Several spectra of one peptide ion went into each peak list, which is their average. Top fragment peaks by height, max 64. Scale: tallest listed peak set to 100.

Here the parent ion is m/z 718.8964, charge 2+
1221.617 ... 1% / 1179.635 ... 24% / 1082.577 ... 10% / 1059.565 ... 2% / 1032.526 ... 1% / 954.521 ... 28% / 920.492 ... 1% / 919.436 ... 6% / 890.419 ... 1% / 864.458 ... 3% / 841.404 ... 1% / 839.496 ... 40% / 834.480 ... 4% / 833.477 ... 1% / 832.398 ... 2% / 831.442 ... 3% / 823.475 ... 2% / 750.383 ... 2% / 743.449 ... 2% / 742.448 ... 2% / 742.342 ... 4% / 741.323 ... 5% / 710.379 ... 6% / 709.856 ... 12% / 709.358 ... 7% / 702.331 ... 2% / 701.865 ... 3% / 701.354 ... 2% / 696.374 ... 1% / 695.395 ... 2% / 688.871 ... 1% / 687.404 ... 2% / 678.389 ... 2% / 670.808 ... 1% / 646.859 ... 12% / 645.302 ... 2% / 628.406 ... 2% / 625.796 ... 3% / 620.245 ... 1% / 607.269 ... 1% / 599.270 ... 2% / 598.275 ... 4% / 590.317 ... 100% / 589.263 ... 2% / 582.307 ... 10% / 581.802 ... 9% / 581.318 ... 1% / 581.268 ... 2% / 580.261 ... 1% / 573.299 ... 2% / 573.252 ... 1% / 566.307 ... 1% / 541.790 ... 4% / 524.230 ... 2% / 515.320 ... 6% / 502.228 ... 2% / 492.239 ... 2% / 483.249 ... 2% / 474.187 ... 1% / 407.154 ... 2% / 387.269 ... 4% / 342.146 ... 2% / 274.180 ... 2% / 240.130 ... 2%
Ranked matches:
1) GSLPQDPNLQLVR (prob. 99%)
Modifications: none
Molecular formula: C62H105N19O20
Calculated mass: 1435.7783 Da
Explained intensity: 72%
Explained peaks:
240.13,b3-H2O+
274.18,y2+
387.27,y3+
483.25,b5+
515.32,y4+
541.79,y9++
580.26,b6-H2O+
581.32,y10-H2O++
581.80,y10-NH3++
582.31,y10-NH3++ M+1
590.32,y10++
598.28,b6+
599.27,b6+ M+1
628.41,y5+
646.86,y11++
710.38,parent-NH3++
742.45,y6+
839.50,y7+
954.52,y8+
1082.58,y9+
1179.64,y10+

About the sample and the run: Sample organism: Zea mays. The experiment used CID for fragmentation.